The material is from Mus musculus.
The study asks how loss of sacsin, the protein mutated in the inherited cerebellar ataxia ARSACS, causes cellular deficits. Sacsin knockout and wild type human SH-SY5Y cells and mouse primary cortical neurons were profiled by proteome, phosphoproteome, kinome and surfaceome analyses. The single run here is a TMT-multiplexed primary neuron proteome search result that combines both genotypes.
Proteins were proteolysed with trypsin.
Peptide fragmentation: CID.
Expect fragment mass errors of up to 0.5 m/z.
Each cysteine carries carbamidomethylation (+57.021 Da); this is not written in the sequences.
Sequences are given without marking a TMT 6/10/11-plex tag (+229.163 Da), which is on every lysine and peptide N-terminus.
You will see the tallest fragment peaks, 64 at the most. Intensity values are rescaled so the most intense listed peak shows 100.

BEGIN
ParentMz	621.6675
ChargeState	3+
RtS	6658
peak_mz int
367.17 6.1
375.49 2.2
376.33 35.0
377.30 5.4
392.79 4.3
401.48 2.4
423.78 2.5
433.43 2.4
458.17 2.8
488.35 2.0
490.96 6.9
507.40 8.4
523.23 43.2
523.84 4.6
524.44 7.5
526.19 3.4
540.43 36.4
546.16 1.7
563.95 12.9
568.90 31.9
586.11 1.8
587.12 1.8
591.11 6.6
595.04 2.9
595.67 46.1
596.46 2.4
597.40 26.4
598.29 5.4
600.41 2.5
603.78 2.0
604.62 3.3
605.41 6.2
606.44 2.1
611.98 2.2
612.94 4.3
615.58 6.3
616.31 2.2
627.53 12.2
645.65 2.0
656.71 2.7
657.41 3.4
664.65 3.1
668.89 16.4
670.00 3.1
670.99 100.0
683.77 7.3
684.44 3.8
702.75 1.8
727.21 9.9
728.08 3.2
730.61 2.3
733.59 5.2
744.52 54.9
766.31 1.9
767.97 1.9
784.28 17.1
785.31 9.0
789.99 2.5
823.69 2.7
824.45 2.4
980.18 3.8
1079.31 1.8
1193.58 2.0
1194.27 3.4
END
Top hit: LSFCGADVGGFFK (confidence 99%)
PTMs: only the fixed ones
Theoretical neutral mass: 1861.9802 Da
Mass error: +0.2 ppm
Intensity explained: 62%
Taxon: Mus musculus
Termini: one end was not made by the enzyme
Stretches of unproven order: L1-C4, G5-V8
Labelled peaks:
376.33  y1 +K
523.23  y2 +F
727.21  y4 +GF
784.28  y5 +G
563.95  y9++
540.43  b8++
568.90  b9++ +G
1193.58  b10 +G
597.40  b10++
670.99  b11++ +F
744.52  b12++ +F
377.30  y1 13C
728.08  y4 13C
785.31  y5 13C